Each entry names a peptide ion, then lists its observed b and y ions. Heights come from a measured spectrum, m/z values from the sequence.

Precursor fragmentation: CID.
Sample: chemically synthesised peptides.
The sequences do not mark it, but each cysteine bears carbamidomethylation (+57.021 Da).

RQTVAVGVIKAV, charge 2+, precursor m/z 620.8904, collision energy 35
(317.218 11%) y3
(356.709 2%) b7^2
(406.243 6%) b8^2
(430.302 5%) y4
(462.785 3%) b9^2
(485.283 2%) b4
(526.832 3%) b10^2
(556.320 5%) b5
(562.351 100%) b11^2
(586.392 4%) y6
(655.389 12%) b6
(685.461 1%) y7
(712.410 11%) b7
(756.498 1%) y8
(811.478 50%) b8
(924.562 84%) b9
(1052.657 5%) b10

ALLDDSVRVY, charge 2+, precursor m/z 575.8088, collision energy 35
(182.081 23%) y1
(185.128 22%) b2
(281.150 41%) y2
(298.213 18%) b3
(413.239 19%) b4
(427.206 4%) y7^2
(435.738 54%) b8^2
(437.251 65%) y3
(483.748 100%) y8^2
(485.272 64%) b9^2
(528.266 15%) b5
(536.319 22%) y4
(540.290 8%) y9^2
(615.298 9%) b6
(623.351 30%) y5
(714.367 22%) b7
(738.378 44%) y6
(853.405 91%) y7
(870.468 86%) b8
(966.489 86%) y8
(969.536 76%) b9

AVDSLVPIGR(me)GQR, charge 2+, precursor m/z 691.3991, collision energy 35
(286.140 1%) b3
(373.172 2%) b4
(399.241 8%) y7^2
(448.775 2%) y8^2
(486.256 6%) b5
(505.317 2%) y9^2
(540.314 4%) b11^2
(548.833 100%) y10^2
(585.324 2%) b6
(587.337 1%) y5
(606.346 4%) y11^2
(655.881 1%) y12^2
(682.377 13%) b7
(797.474 11%) y7
(896.542 2%) y8
(1079.621 1%) b11
(1207.679 1%) b12
(1211.686 2%) y11

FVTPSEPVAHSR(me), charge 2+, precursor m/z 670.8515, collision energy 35
(247.144 6%) b2
(276.167 2%) y2
(340.696 3%) y6^2
(348.192 8%) b3
(405.217 1%) y7^2
(413.226 3%) y3
(448.733 4%) y8^2
(484.263 5%) y4
(497.259 100%) y9^2
(532.277 1%) b5
(533.272 1%) b10^2
(547.783 83%) y10^2
(583.331 2%) y5
(597.317 5%) y11^2
(661.319 86%) b6
(680.384 33%) y6
(809.426 5%) y7
(857.440 2%) b8
(896.458 7%) y8
(928.477 2%) b9
(993.511 41%) y9
(1065.536 3%) b10
(1094.559 8%) y10
(1193.627 1%) y11

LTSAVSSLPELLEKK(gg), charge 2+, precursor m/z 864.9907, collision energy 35
(261.156 3%) y1
(373.208 2%) b4
(389.251 8%) y2
(472.277 4%) b5
(518.293 6%) y3
(559.309 1%) b6
(629.356 2%) y10^2
(631.377 10%) y4
(646.341 3%) b7
(678.890 2%) y11^2
(714.409 3%) y12^2
(734.917 1%) b14^2
(744.461 7%) y5
(757.925 9%) y13^2
(759.425 8%) b8
(808.449 14%) y14^2
(856.477 6%) b9
(970.557 100%) y7
(985.520 2%) b10
(1083.641 13%) y8
(1098.604 2%) b11
(1170.673 15%) y9
(1211.688 1%) b12
(1257.705 31%) y10
(1340.731 2%) b13
(1356.773 5%) y11
(1468.826 2%) b14

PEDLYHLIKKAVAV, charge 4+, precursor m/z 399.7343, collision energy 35
(118.086 1%) y1
(227.103 1%) b2
(342.130 3%) b3
(364.755 1%) y7^2
(370.538 3%) b9^3
(378.172 10%) b6^2
(418.936 4%) y11^3
(421.297 2%) y8^2
(434.714 4%) b7^2
(455.214 2%) b4
(457.278 1%) y12^3
(469.938 8%) b12^3
(487.324 2%) y5
(489.827 4%) y9^2
(491.256 1%) b8^2
(493.617 100%) b13^3
(500.292 15%) y13^3
(571.358 2%) y10^2
(618.277 1%) b5

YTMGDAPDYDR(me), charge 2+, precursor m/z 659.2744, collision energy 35
(189.135 1%) y1
(265.118 10%) b2
(304.162 8%) y2
(375.674 7%) y6^2
(396.159 2%) b3
(453.180 4%) b4
(461.699 2%) y8^2
(467.225 7%) y3
(527.219 70%) y9^2
(568.207 23%) b5
(577.743 11%) y10^2
(582.252 3%) y4
(639.244 25%) b6
(679.305 100%) y5
(750.342 46%) y6
(851.324 3%) b8
(865.369 19%) y7
(922.390 58%) y8
(1014.387 2%) b9
(1053.431 48%) y9
(1129.414 5%) b10
(1154.478 2%) y10

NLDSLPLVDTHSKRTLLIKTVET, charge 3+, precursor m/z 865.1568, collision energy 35
(343.161 2%) b3
(430.193 3%) b4
(543.277 3%) b5
(577.319 2%) y5
(690.403 1%) y6
(753.414 1%) b7
(763.457 2%) y13^2
(803.487 4%) y7
(813.981 10%) y14^2
(839.450 2%) b15^2
(852.483 2%) b8
(895.992 2%) b16^2
(921.028 3%) y16^2
(967.509 2%) b9
(977.570 2%) y17^2
(1009.076 2%) b18^2
(1017.619 6%) y9
(1026.097 100%) y18^2
(1073.123 6%) b19^2
(1082.639 8%) y19^2
(1123.647 6%) b20^2
(1126.155 20%) y20^2
(1173.720 4%) y10
(1183.668 43%) y21^2
(1237.703 3%) b22^2
(1240.210 1%) y22^2

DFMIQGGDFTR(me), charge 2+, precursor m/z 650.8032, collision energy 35
(189.135 1%) y1
(263.103 17%) b2
(290.182 3%) y2
(394.143 58%) b3
(397.693 3%) y7^2
(437.251 7%) y3
(454.235 7%) y8^2
(507.227 55%) b4
(519.755 32%) y9^2
(552.278 5%) y4
(593.290 5%) y10^2
(609.299 17%) y5
(635.286 28%) b5
(666.321 87%) y6
(692.307 10%) b6
(749.329 4%) b7
(794.379 100%) y7
(864.356 4%) b8
(907.463 40%) y8
(1011.424 4%) b9
(1038.504 7%) y9
(1112.472 6%) b10

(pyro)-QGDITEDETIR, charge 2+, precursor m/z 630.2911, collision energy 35
(284.088 3%) b3
(288.203 16%) y2
(389.251 32%) y3
(397.172 25%) b4
(432.209 1%) y7^2
(488.751 6%) y8^2
(498.219 42%) b5
(518.293 25%) y4
(546.264 7%) y9^2
(742.289 9%) b7
(762.363 68%) y6
(863.411 100%) y7
(871.332 18%) b8
(972.379 17%) b9
(1085.463 17%) b10

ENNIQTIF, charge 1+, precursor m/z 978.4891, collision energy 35
(358.136 1%) b3
(471.220 5%) b4
(508.277 9%) y4
(599.278 9%) b5
(621.361 1%) y5
(700.326 11%) b6
(735.404 3%) y6
(813.410 100%) b7

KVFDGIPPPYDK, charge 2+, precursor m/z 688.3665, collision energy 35
(228.171 1%) b2
(262.140 1%) y2
(375.239 2%) b3
(490.266 20%) b4
(522.256 6%) y4
(547.287 1%) b5
(615.314 1%) b11^2
(619.309 10%) y5
(624.319 2%) y11^2
(660.372 63%) b6
(716.361 100%) y6
(757.424 5%) b7
(829.445 2%) y7
(854.477 3%) b8
(886.467 23%) y8
(1001.494 5%) y9
(1114.593 2%) b10
(1148.562 16%) y10
(1229.620 4%) b11
(1247.631 9%) y11

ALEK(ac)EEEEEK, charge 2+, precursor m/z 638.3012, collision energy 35
(185.128 5%) b2
(276.155 14%) y2
(314.171 10%) b3
(405.198 21%) y3
(481.719 10%) y7^2
(484.277 32%) b4
(500.727 2%) b8^2
(534.241 37%) y4
(546.241 100%) y8^2
(602.783 20%) y9^2
(613.319 27%) b5
(663.283 53%) y5
(742.362 22%) b6
(792.326 92%) y6
(871.404 21%) b7
(962.431 81%) y7
(1000.447 22%) b8
(1091.474 72%) y8
(1129.490 35%) b9